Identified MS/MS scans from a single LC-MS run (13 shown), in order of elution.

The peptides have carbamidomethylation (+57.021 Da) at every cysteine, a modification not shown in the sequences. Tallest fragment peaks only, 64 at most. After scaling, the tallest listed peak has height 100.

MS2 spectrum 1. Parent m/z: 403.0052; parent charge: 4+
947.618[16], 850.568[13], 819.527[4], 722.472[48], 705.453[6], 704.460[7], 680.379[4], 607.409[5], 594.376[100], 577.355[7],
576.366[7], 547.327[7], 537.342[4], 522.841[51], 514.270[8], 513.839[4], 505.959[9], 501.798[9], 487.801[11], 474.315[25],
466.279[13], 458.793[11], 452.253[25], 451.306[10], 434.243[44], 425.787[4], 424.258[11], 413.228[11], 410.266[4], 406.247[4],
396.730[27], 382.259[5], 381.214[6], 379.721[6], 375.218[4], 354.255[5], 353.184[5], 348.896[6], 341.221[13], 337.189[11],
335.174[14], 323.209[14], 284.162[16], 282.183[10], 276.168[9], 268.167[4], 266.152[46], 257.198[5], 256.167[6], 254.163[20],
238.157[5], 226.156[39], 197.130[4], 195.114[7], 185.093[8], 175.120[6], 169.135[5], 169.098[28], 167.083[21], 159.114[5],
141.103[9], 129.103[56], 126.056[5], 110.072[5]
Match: PSVPAIPPKKPRPPK
Posterior probability: 0.99
Elemental formula: C76H129N21O17
Calculated monoisotopic mass: 1607.9875 Da
Error: +2.6 ppm
Protein match: SH3 domain-containing kinase-binding protein 1 (SH3KBP1, Q96B97)
Organism: Homo sapiens
Fragment ions: 594.376 = y5; 129.103 = y1-H2O; 522.841 = y9^2+; 722.472 = y6; 266.152 = b3-H2O; 434.243 = b5-H2O; 226.156 = y2-H2O; 169.098 = PA internal; 474.315 = y8^2+; 452.253 = b5; 167.083 = b2-H2O; 254.163 = PR internal; 284.162 = b3; 947.618 = y8; 323.209 = y3-H2O; 850.568 = y7; 341.221 = y3; 424.258 = a5; 282.183 = PAI internal; 451.306 = PPKK internal; 141.103 = PA-CO internal; 185.093 = b2; 195.114 = PP internal; 577.355 = y5-NH3; 547.327 = b6-H2O; 704.460 = PPKKPR internal; 381.214 = b4; 348.896 = y9^3+; 256.167 = a3; 354.255 = PKK internal; 257.198 = KK internal; 169.135 = VP-CO internal; 382.259 = KPR internal; 607.409 = PKKPR internal; 410.266 = y11^3+; 268.167 = VPA internal; 425.787 = y7^2+; 197.130 = VP internal

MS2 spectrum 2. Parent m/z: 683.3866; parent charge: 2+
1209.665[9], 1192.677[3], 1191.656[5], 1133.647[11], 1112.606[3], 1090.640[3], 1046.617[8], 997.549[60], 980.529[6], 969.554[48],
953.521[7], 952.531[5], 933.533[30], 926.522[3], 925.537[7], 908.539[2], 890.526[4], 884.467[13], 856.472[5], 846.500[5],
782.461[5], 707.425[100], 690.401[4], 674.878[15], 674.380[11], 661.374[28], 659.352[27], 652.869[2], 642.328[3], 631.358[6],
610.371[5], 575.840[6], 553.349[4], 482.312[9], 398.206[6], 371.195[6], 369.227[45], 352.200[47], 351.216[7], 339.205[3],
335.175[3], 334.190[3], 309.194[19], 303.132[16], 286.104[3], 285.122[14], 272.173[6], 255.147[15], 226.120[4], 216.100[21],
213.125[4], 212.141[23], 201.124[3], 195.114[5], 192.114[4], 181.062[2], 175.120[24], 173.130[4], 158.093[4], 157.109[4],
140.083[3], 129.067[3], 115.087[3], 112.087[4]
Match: TNSLSRPGALPPR
Posterior probability: 0.99
Elemental formula: C58H100N20O18
Calculated monoisotopic mass: 1364.7524 Da
Error: +4.5 ppm
Protein match: SH3 domain-containing kinase-binding protein 1 (SH3KBP1, Q96B97)
Organism: Homo sapiens
Fragment ions: 707.425 = y7; 997.549 = b10; 969.554 = a10; 352.200 = y3-NH3; 369.227 = y3; 933.533 = y9-NH3; 659.352 = b6; 175.120 = y1; 216.100 = b2; 303.132 = b3; 255.147 = y2-NH3; 674.878 = p-NH3^2+; 285.122 = b3-H2O; 884.467 = b9; 674.380 = p-H2O^2+; 1133.647 = y11-NH3; 482.312 = y4; 1046.617 = y10-NH3; 351.216 = y3-H2O; 575.840 = y11^2+; 398.206 = b4-H2O; 272.173 = y2; 980.529 = b10-NH3; 631.358 = a6; 1191.656 = b12; 610.371 = y6; 195.114 = PP internal; 856.472 = a9; 846.500 = y8-NH3; 158.093 = y1-NH3; 173.130 = SL-CO internal; 157.109 = y1-H2O; 112.087 = imm R-NH3; 690.401 = y7-NH3; 553.349 = y5; 226.120 = PGA internal; 642.328 = b6-NH3; 286.104 = b3-NH3; 129.067 = GA internal; 201.124 = SL internal; 339.205 = PGAL internal

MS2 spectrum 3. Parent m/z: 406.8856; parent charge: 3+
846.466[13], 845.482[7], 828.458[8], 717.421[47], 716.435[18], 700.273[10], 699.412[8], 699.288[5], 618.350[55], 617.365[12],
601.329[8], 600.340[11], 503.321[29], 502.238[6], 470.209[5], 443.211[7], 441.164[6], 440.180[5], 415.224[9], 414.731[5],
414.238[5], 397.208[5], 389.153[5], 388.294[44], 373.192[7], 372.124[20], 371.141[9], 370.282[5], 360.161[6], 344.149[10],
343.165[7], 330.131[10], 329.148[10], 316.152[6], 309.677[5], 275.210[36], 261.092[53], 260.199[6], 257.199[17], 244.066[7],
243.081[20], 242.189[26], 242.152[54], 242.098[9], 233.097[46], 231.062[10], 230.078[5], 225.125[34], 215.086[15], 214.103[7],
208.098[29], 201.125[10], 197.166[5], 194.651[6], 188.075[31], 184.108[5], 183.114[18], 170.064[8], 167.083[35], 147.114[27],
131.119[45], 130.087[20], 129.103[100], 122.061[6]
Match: LQMEVN(deam)DIKK
Posterior probability: 0.99
Elemental formula: C52H91N13O18S
Calculated monoisotopic mass: 1217.6326 Da
Error: +2.0 ppm
Protein match: SH3 domain-containing kinase-binding protein 1 (SH3KBP1, Q96B97)
Organism: Homo sapiens
Fragment ions: 129.103 = y1-H2O; 618.350 = y5; 242.152 = b2; 717.421 = y6; 388.294 = y3; 275.210 = y2; 225.125 = b2-NH3; 503.321 = y4; 147.114 = y1; 130.087 = y1-NH3; 257.199 = y2-H2O; 846.466 = y7; 600.340 = y5-H2O; 330.131 = VN(deam)D internal; 344.149 = EVN(deam) internal; 415.224 = y7-NH3^2+; 371.141 = QME-H2O internal; 699.412 = y6-H2O; 828.458 = y7-H2O; 601.329 = y5-NH3; 373.192 = b3; 502.238 = b4; 360.161 = MEV internal; 194.651 = y3^2+; 414.731 = y7-H2O^2+; 309.677 = y5^2+; 370.282 = y3-H2O; 389.153 = QME internal

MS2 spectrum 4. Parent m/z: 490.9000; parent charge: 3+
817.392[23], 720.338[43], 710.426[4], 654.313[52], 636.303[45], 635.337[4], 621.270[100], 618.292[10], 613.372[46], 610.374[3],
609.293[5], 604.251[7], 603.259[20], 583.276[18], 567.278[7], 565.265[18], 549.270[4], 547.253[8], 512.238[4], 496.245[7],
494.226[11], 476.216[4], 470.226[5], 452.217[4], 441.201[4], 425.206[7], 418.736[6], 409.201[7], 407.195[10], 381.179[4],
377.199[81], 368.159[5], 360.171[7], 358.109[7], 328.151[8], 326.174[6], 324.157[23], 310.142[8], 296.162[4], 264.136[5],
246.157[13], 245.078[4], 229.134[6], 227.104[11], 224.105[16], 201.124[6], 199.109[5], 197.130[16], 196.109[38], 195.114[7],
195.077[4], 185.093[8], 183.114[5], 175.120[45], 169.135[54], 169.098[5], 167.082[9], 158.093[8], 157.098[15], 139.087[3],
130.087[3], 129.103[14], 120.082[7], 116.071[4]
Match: SPPETAAPVEDMAR
Posterior probability: 0.90
Elemental formula: C61H99N17O23S
Calculated monoisotopic mass: 1469.6820 Da
Error: -2.6 ppm
Fragment ions: 621.270 = y5; 377.199 = y3; 169.135 = PV-CO internal; 654.313 = b7; 636.303 = b7-H2O; 175.120 = y1; 720.338 = y6; 817.392 = y7; 324.157 = PPE internal; 603.259 = y5-H2O; 583.276 = b6; 565.265 = b6-H2O; 197.130 = PV internal; 157.098 = a2; 246.157 = y2; 494.226 = b5-H2O; 227.104 = PE internal; 167.082 = b2-H2O; 185.093 = b2; 310.142 = PET-H2O internal; 158.093 = y1-NH3; 328.151 = PET internal; 195.114 = PP internal; 496.245 = PPETA internal; 425.206 = PPET internal; 567.278 = PPETAA internal; 409.201 = y7^2+; 360.171 = y3-NH3; 229.134 = y2-NH3; 326.174 = PVE internal; 264.136 = b3-H2O; 199.109 = PE-CO internal; 169.098 = AP internal; 470.226 = PETAA internal; 512.238 = b5; 441.201 = PVED internal; 245.078 = ED internal

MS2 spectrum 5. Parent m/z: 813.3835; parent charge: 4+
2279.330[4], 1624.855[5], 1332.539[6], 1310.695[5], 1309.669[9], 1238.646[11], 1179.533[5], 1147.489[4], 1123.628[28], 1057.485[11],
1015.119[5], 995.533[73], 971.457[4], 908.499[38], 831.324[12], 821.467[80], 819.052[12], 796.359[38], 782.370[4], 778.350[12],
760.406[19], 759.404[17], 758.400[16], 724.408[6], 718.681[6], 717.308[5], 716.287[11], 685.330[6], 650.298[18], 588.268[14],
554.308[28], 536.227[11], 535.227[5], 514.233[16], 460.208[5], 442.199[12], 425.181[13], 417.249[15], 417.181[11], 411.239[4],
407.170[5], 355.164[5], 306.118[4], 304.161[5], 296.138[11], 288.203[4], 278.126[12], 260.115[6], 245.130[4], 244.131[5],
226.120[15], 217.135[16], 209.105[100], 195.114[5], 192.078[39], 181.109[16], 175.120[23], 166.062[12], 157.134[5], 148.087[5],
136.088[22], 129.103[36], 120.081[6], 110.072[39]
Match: AHSEKDQPPFGDSDDSVEADKSSPGIHLER
Posterior probability: 0.99
Elemental formula: C136H208N40O53
Calculated monoisotopic mass: 3249.4810 Da
Error: +7.3 ppm
Protein match: Mediator of DNA damage checkpoint protein 1 (MDC1, Q14676)
Organism: Homo sapiens
Fragment ions: 209.105 = b2; 821.467 = y7; 995.533 = y9; 110.072 = imm H; 908.499 = y8; 796.359 = b7; 1123.628 = y10; 554.308 = y4; 175.120 = y1; 760.406 = y14-H2O^2+; 650.298 = b6-H2O; 514.233 = PPFGD internal; 181.109 = a2; 217.135 = PF-CO internal; 226.120 = QP internal; 417.249 = y3; 425.181 = b4; 278.126 = b3-H2O; 819.052 = y23^3+; 778.350 = b7-H2O; 1057.485 = y20^2+; 296.138 = b3; 417.181 = PFGD internal; 1238.646 = y11; 1309.669 = y12; 120.081 = imm F; 724.408 = y6; 460.208 = SEKD internal; 304.161 = y2; 195.114 = PP internal; 407.170 = b4-H2O; 1179.533 = y22^2+; 244.131 = KD internal; 1624.855 = y15; 411.239 = y7^2+; 245.130 = PF internal; 971.457 = y18^2+

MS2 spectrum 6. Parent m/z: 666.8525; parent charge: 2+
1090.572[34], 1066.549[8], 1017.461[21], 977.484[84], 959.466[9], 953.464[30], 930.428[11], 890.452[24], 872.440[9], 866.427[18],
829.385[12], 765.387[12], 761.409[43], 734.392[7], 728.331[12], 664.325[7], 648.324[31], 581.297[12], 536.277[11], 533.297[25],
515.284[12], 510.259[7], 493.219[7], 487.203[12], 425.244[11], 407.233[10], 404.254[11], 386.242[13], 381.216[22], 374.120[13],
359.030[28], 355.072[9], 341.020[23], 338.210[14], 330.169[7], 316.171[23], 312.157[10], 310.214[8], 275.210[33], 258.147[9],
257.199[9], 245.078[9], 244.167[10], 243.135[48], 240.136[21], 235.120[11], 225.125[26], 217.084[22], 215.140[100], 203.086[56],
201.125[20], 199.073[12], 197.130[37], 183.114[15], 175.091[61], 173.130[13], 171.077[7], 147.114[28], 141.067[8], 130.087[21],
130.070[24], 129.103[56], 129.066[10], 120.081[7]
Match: Q(deam)LLSELDEEKK
Posterior probability: 0.99
Elemental formula: C57H97N13O23
Calculated monoisotopic mass: 1331.6820 Da
Error: +6.3 ppm
Protein match: SH3 domain-containing kinase-binding protein 1 (SH3KBP1, Q96B97)
Organism: Homo sapiens
Fragment ions: 215.140 = a2; 977.484 = y8; 129.103 = y1-H2O; 243.135 = b2; 761.409 = y6; 1090.572 = y9; 275.210 = y2; 648.324 = y5; 147.114 = y1; 225.125 = b2-H2O; 533.297 = y4; 890.452 = y7; 217.084 = SE internal; 130.087 = y1-NH3; 240.136 = EK-H2O internal; 201.125 = LS internal; 183.114 = LS-H2O internal; 338.210 = b3-H2O; 386.242 = y3-H2O; 374.120 = DEE internal; 173.130 = LS-CO internal; 487.203 = ELDE internal; 199.073 = SE-H2O internal; 515.284 = y4-H2O; 404.254 = y3; 425.244 = b4-H2O; 312.157 = LSE-H2O internal; 872.440 = y7-H2O; 258.147 = EK internal; 245.078 = DE internal; 257.199 = y2-H2O; 959.466 = y8-H2O; 330.169 = LSE internal

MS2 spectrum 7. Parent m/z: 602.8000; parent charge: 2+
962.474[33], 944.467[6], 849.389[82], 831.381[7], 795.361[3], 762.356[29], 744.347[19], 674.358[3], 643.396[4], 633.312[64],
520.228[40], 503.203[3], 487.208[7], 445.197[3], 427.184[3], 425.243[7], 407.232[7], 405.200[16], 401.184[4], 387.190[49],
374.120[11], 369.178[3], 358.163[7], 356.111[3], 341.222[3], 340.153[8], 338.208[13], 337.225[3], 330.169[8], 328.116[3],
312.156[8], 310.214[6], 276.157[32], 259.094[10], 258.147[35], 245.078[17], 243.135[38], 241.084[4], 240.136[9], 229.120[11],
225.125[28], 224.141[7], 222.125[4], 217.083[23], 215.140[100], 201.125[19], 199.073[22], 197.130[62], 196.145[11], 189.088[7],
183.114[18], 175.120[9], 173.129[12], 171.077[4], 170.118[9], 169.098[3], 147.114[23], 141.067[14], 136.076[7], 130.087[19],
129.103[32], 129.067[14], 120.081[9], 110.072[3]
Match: Q(deam)LLSELDEEK
Posterior probability: 0.90
Elemental formula: C51H85N11O22
Calculated monoisotopic mass: 1203.5871 Da
Error: -1.3 ppm
Protein match: SH3 domain-containing kinase-binding protein 1 (SH3KBP1, Q96B97)
Organism: Homo sapiens
Fragment ions: 215.140 = a2; 849.389 = y7; 633.312 = y5; 387.190 = y3-H2O; 520.228 = y4; 243.135 = b2; 258.147 = y2-H2O; 962.474 = y8; 276.157 = y2; 129.103 = y1-H2O; 762.356 = y6; 225.125 = b2-H2O; 217.083 = SE internal; 147.114 = y1; 199.073 = SE-H2O internal; 130.087 = y1-NH3; 744.347 = y6-H2O; 201.125 = LS internal; 183.114 = LS-H2O internal; 245.078 = DE internal; 405.200 = y3; 338.208 = b3-H2O; 173.129 = LS-CO internal; 229.120 = LD internal; 374.120 = DEE internal; 259.094 = EE internal; 330.169 = LSE internal; 340.153 = ELD-H2O internal; 312.156 = LSE-H2O internal; 487.208 = ELDE internal; 425.243 = b4-H2O; 358.163 = ELD internal; 831.381 = y7-H2O; 189.088 = SE-CO internal; 944.467 = y8-H2O; 241.084 = EE-H2O internal; 445.197 = SELD internal; 503.203 = y4-NH3; 356.111 = DEE-H2O internal

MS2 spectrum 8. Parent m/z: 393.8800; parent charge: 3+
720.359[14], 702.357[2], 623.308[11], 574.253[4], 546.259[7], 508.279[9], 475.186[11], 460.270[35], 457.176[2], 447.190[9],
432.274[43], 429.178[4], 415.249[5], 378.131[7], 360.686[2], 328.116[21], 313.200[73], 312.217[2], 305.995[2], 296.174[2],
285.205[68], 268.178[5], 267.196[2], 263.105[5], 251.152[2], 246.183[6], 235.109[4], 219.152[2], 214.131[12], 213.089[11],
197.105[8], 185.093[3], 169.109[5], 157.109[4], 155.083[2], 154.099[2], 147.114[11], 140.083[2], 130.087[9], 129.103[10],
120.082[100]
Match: RGVFPDN(deam)FVK
Posterior probability: 0.99
Elemental formula: C55H82N14O15
Calculated monoisotopic mass: 1178.6084 Da
Error: +8.3 ppm
Protein match: SH3 domain-containing kinase-binding protein 1 (SH3KBP1, Q96B97)
Organism: Homo sapiens
Fragment ions: 120.082 = imm F; 313.200 = b3; 285.205 = a3; 432.274 = a4; 460.270 = b4; 328.116 = PDN(deam) internal; 720.359 = y6; 214.131 = b2; 475.186 = FPDN(deam) internal; 623.308 = y5; 147.114 = y1; 213.089 = PD internal; 129.103 = y1-H2O; 130.087 = y1-NH3; 508.279 = y4; 197.105 = b2-NH3; 378.131 = DN(deam)F internal; 246.183 = y2; 263.105 = N(deam)F internal; 235.109 = N(deam)F-CO internal; 574.253 = PDN(deam)FV internal; 185.093 = PD-CO internal; 360.686 = y6^2+; 296.174 = b3-NH3; 702.357 = y6-H2O

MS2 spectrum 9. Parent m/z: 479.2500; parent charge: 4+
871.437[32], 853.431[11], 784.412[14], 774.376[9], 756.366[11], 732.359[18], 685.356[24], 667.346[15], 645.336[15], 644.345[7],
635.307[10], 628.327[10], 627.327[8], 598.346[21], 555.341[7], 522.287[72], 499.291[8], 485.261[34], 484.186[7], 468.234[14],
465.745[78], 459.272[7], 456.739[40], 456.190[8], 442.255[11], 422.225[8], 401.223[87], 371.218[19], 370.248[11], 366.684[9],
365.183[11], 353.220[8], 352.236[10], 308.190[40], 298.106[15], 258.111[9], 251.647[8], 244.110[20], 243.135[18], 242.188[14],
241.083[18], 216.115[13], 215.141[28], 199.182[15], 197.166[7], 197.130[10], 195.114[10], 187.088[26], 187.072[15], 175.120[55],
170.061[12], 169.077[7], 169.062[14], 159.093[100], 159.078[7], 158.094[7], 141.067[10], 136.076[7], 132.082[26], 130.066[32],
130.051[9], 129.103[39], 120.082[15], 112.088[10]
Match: KLQEEGWLEGELNGRR
Posterior probability: 0.90
Elemental formula: C82H132N26O27
Calculated monoisotopic mass: 1912.9755 Da
Error: -2.4 ppm
Protein match: CD2-associated protein (CD2AP, Q9Y5K6)
Organism: Homo sapiens
Fragment ions: 159.093 = imm W; 401.223 = y7^2+; 465.745 = y8^2+; 522.287 = y9^2+; 175.120 = y1; 308.190 = y5^2+; 456.739 = y8-H2O^2+; 485.261 = y4-NH3; 871.437 = b7; 685.356 = b6; 598.346 = y5-NH3; 244.110 = GW internal; 371.218 = y3-NH3; 243.135 = y4-NH3^2+; 667.346 = b6-H2O; 187.072 = EG internal; 169.062 = EG-H2O internal; 242.188 = b2; 784.412 = y7-NH3; 216.115 = GW-CO internal; 853.431 = b7-H2O; 370.248 = b3; 352.236 = b3-H2O; 112.088 = imm R-NH3; 258.111 = QE internal; 353.220 = b3-NH3; 251.647 = y4^2+; 499.291 = b4; 158.094 = y1-NH3; 159.078 = EG-CO internal

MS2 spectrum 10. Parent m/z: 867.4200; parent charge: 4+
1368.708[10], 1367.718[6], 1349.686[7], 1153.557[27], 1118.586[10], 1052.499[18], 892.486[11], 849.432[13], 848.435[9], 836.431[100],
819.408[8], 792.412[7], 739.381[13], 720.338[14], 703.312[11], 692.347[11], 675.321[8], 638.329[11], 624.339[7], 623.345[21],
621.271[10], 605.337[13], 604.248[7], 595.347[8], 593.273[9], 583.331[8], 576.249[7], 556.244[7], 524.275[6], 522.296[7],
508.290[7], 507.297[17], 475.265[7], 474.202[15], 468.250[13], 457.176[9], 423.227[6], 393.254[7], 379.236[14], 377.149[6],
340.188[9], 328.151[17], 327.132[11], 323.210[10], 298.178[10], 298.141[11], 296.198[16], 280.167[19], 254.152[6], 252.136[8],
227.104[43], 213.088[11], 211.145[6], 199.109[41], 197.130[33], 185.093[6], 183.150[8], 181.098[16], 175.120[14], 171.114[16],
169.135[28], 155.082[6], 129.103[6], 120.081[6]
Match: (ac)-TPEPVVPTAPELQPSTSTDQPVTSEPTYQATR
Posterior probability: 0.90
Elemental formula: C150H236N38O56
Calculated monoisotopic mass: 3465.6787 Da
Error: -8.0 ppm
Protein match: Mediator of DNA damage checkpoint protein 1 (MDC1, Q14676)
Organism: Homo sapiens
Fragment ions: 836.431 = y7; 1153.557 = y10; 280.167 = VPT-H2O internal; 1052.499 = y9; 328.151 = EPT internal; 296.198 = PVV internal; 175.120 = y1; 739.381 = y6; 468.250 = PELQ internal; 638.329 = y5; 298.141 = APE internal; 298.178 = VPT internal; 340.188 = PEL internal; 819.408 = y7-NH3; 475.265 = y4; 393.254 = PVVP internal; 522.296 = PEPVV internal; 1349.686 = y12; 423.227 = PEPV internal

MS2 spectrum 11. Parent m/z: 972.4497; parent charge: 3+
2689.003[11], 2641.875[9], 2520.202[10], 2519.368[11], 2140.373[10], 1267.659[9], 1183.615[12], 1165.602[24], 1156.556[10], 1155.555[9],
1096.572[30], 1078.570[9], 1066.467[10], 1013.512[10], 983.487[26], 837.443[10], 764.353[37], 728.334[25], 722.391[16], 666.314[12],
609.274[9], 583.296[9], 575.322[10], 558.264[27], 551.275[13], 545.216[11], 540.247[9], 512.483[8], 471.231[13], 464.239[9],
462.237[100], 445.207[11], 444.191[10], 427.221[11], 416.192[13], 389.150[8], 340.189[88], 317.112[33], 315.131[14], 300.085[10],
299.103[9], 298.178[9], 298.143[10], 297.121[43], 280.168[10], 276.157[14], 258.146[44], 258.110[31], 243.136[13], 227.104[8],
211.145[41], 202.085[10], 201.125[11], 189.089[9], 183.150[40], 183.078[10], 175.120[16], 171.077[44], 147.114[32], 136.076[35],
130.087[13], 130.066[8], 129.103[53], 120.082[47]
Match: EANFFGSNAQYIVSGSDDGSFFIWEK
Posterior probability: 0.90
Elemental formula: C134H183N31O43
Calculated monoisotopic mass: 2914.3086 Da
Error: +6.4 ppm
Protein match: WD and tetratricopeptide repeats protein 1 (WDTC1, Q8N5D0)
Organism: Homo sapiens
Fragment ions: 462.237 = y3; 129.103 = y1-H2O; 120.082 = imm F; 258.146 = y2-H2O; 297.121 = b3-H2O; 136.076 = imm Y; 147.114 = y1; 722.391 = y5; 276.157 = y2; 315.131 = b3; 130.087 = y1-NH3; 445.207 = y3-NH3; 444.191 = b4-H2O; 575.322 = y4; 183.078 = b2-H2O; 1013.512 = y8; 1066.467 = b10; 609.274 = b5

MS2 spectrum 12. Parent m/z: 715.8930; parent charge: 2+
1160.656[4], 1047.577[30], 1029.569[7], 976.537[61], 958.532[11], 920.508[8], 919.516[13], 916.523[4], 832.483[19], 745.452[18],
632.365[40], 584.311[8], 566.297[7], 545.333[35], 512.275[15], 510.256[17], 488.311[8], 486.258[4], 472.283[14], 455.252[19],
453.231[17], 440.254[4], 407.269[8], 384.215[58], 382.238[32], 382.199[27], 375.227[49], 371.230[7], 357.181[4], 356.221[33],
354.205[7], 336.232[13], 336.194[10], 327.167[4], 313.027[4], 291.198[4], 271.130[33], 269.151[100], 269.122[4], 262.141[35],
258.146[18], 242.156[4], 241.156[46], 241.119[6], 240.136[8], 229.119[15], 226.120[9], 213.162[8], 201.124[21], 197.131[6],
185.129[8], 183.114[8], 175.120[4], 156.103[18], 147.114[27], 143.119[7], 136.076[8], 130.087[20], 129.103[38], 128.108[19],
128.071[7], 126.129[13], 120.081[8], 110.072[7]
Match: (ac)-IDLAGSSLSGILDK
Posterior probability: 0.99
Elemental formula: C62H107N15O23
Calculated monoisotopic mass: 1429.7664 Da
Error: +3.5 ppm
Protein match: SH3 domain-containing kinase-binding protein 1 (SH3KBP1, Q96B97)
Organism: Homo sapiens
Fragment ions: 976.537 = y10; 384.215 = b3; 375.227 = y3; 632.365 = y6; 129.103 = y1-H2O; 262.141 = y2; 545.333 = y5; 356.221 = a3; 271.130 = b2; 1047.577 = y11; 147.114 = y1; 201.124 = SL internal; 130.087 = y1-NH3; 455.252 = b4; 128.108 = a1; 832.483 = y8; 258.146 = LSG internal; 745.452 = y7; 156.103 = b1; 512.275 = b5; 229.119 = DL internal; 919.516 = y9; 958.532 = y10-H2O; 488.311 = y4; 185.129 = LA internal; 183.114 = SL-H2O internal; 240.136 = LSG-H2O internal; 371.230 = LSGI internal; 1029.569 = y11-H2O; 1160.656 = y12; 357.181 = DLAG internal

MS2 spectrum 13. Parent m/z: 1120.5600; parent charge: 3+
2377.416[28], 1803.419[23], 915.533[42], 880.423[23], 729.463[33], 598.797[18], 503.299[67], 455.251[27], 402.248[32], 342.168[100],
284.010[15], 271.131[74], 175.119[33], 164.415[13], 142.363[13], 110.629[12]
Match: (ac)-VEAIVEFDYQAQHDDELTISVGEIITNIR
Posterior probability: 0.90
Elemental formula: C148H231N37O52
Calculated monoisotopic mass: 3358.6569 Da
Error: +0.4 ppm
Protein match: SH3 domain-containing kinase-binding protein 1 (SH3KBP1, Q96B97)
Organism: Homo sapiens
Fragment ions: 342.168 = b3; 271.131 = b2; 503.299 = y4; 915.533 = y8; 729.463 = y6; 175.119 = y1; 402.248 = y3; 455.251 = b4

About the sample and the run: Organism of origin: Homo sapiens. For digestion, trypsin was used. Dissociation method: HCD.